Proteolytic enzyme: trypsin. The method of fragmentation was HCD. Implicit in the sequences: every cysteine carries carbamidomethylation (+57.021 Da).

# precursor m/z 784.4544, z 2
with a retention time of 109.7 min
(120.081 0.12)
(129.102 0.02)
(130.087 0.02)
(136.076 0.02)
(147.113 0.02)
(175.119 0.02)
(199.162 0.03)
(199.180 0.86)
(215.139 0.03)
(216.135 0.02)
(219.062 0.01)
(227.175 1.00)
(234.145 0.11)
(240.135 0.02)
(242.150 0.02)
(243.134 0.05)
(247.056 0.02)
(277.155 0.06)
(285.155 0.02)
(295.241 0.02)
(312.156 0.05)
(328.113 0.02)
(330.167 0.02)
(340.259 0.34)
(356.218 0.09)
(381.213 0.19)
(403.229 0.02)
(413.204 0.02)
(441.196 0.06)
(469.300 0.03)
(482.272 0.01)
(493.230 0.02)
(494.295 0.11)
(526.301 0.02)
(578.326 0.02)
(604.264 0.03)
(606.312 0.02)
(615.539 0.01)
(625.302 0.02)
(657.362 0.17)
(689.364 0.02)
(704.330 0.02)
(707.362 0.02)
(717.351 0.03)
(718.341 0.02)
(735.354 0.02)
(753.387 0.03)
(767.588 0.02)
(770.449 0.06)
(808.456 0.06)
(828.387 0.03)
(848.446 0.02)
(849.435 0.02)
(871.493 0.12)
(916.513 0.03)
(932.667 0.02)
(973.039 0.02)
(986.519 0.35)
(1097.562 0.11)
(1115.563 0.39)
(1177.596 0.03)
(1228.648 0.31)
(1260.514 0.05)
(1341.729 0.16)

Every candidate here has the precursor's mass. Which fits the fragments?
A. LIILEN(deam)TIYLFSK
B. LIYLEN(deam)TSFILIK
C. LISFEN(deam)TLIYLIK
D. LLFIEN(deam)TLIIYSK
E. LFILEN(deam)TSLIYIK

A.

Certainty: high, 99%
Ions assigned: y1 (147.11), y2 (234.15), y3 (381.21), y4 (494.30), y5 (657.36), y6 (770.45), y7 (871.49), y8 (986.52), y9 (1115.56), y10 (1228.65), y11 (1341.73), b2 (227.18), b3 (340.26), y1-18 (129.10), y1-17 (130.09), y2-18 (216.14), y10-17^2 (606.31), a2 (199.18), internal TI (215.14), internal LE (243.13), internal IY (277.16), internal N(deam)TI-18 (312.16), internal N(deam)TI (330.17), internal ILE (356.22), internal IILE (469.30), internal N(deam)TIY (493.23), imm. F (120.08), imm. Y (136.08)